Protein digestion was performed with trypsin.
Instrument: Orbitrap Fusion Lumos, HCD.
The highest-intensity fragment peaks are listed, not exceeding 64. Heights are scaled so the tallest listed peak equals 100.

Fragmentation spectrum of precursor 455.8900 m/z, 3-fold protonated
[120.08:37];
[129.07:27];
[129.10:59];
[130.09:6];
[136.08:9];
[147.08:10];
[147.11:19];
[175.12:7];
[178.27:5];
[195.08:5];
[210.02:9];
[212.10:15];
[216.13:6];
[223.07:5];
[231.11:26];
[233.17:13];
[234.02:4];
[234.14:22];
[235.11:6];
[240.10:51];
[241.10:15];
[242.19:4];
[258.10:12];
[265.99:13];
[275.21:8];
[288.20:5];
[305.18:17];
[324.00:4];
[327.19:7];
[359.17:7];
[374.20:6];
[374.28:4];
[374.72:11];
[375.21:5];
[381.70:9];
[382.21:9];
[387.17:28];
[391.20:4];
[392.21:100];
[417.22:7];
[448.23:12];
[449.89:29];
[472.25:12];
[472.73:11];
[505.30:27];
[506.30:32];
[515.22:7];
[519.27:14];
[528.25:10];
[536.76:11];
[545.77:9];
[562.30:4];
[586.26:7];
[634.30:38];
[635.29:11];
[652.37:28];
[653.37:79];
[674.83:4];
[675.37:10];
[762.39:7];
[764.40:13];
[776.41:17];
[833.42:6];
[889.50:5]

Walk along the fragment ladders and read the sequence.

Neutral mass 1364.648 Da (precursor m/z 455.8900, 3+).

y series, C-terminal residue first, counted from water plus a proton (19.018):
y1 175.12: +156.10 = R
y2 288.20: +113.08 = L/I
y3 448.23: +160.03 = C(+57.02)
y4 519.27: +71.04 = A
y5 634.30: +115.03 = D
y6 762.39: +128.09 = K
y7 833.42: +71.03 = A
From the last y ion up to MH+: 532.24 = an open gap

The steps fix [gap 532.24]AKDAC(+57.02)LR, where a mass stands for residues that they leave open. L is written for L/I.

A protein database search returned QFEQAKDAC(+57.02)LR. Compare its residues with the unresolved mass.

- QFEQ: calculated 532.228, observed 532.24
Its calculated mass is 1364.651 Da, and the precursor gives 1364.648.

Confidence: 0.99
Peak labels:
634.30  y5
120.08  Imm-F
449.89  parent-H2O(3+)
387.17  b3-H2O
519.27  y4
472.25  y8-H2O(2+)
448.23  y3
536.76  y9-H2O(2+)
472.73  y8-NH3(2+)
381.70  y6(2+)
545.77  y9(2+)
175.12  y1
762.39  y6
515.22  b4-H2O
417.22  y7(2+)
586.26  b5-H2O
833.42  y7
288.20  y2